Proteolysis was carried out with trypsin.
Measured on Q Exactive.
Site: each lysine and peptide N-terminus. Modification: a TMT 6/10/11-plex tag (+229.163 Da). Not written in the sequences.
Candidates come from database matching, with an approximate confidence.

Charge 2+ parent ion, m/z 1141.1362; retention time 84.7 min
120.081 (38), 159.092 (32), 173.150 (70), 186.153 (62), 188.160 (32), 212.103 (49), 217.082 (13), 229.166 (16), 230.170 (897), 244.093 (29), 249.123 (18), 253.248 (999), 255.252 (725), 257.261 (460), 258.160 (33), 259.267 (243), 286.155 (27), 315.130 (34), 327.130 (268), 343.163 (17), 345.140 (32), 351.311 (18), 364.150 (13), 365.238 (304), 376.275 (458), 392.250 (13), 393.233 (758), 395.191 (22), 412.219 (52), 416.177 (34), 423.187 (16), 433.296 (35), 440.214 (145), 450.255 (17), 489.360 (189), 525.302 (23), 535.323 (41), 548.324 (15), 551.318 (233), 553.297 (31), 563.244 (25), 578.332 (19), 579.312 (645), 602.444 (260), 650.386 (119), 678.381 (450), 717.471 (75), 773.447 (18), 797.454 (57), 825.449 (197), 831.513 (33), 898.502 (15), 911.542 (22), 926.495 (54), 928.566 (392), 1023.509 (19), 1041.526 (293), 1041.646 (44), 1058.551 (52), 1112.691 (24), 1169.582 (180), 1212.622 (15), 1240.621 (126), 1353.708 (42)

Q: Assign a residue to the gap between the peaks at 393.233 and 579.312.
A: The difference is 186.079, which corresponds to tryptophan (W), residue mass 186.079.

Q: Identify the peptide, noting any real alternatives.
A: YWVFTDQALPNDLIK, firm

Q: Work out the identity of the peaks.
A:
y1	376.275
y2	489.360
y3	602.444
y4	717.471
y5	831.513
y6	928.566
y7	1041.646
y8	1112.691
b1	393.233
b2	579.312
b3	678.381
b4	825.449
b5	926.495
b6	1041.526
b7	1169.582
b8	1240.621
b9	1353.708
y6-17	911.542
b6-18	1023.509
a1	365.238
a2	551.318
a3	650.386
a4	797.454
a5	898.502
a8	1212.622
int PN	212.103
int TD	217.082
int DQ	244.093
int FT	249.123
int WV-28	258.160
int WV	286.155
int DQA	315.130
int PND	327.130
int NDL	343.163
int TDQ	345.140
int FTD	364.150
int TDQA	416.177
int LPND	440.214
int PNDLI	553.297
imm F	120.081
imm W	159.092
cleaved tag	230.170

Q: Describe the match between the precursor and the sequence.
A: Theory gives m/z 1141.1353; the error is then +0.8 ppm.

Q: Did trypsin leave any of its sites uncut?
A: None present.

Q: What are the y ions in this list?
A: y1, y2, y3, y4, y5, y6, y7 and y8.